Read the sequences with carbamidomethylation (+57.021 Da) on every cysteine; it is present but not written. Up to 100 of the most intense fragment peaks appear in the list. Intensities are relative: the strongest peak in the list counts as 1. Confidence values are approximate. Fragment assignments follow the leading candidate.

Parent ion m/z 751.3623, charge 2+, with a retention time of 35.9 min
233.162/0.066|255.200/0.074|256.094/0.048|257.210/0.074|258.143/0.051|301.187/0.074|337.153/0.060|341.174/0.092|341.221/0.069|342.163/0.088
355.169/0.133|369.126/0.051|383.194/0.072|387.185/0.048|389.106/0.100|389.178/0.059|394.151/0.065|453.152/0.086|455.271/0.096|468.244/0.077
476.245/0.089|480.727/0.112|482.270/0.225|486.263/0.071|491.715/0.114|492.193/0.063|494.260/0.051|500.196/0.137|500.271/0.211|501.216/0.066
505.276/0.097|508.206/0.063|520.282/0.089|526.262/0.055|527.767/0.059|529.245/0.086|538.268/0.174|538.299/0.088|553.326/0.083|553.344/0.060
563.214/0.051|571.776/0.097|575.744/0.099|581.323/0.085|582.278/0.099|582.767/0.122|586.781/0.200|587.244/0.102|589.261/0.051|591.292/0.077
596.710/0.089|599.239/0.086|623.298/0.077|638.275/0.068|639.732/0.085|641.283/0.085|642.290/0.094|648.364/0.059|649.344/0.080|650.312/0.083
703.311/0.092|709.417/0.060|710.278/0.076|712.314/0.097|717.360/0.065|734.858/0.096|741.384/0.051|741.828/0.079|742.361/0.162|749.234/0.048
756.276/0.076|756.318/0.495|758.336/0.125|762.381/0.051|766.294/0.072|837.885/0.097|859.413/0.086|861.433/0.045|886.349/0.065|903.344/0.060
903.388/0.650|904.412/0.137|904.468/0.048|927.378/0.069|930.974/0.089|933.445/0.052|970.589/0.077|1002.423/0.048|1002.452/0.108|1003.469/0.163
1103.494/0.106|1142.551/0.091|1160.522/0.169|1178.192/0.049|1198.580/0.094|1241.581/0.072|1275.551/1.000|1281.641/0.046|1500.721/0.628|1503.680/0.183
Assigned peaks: 641.28 is y5+, 756.32 is y6+, 903.39 is y7+, 1002.45 is y8+, 1103.49 is y9+, 1160.52 is y10+, 1275.55 is y11+, 638.28 is y11++, 500.27 is b5+, 861.43 is b8+, 1198.58 is b11+, 886.35 is y7-NH3+, 482.27 is b5-H2O+, 581.32 is b6-H2O+, 742.36 is prec-H2O++, 258.14 is internal GTV, 387.19 is internal IDGT
Match: LIDGTVFDSSYER
Posterior probability: 0.99
Modified residues: none
Molecular formula: C66H100N16O24
Matched intensity: 33%
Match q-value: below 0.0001
Protein match: Peptidyl-prolyl cis-trans isomerase (CCNA_03751, A0A0H3CFU0)
Stretches of unproven order: S9-Y11, E12-R13

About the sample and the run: Sample: Caulobacter vibrioides NA1000. Peptides were generated by digestion with trypsin. Which instrument? timsTOF Pro.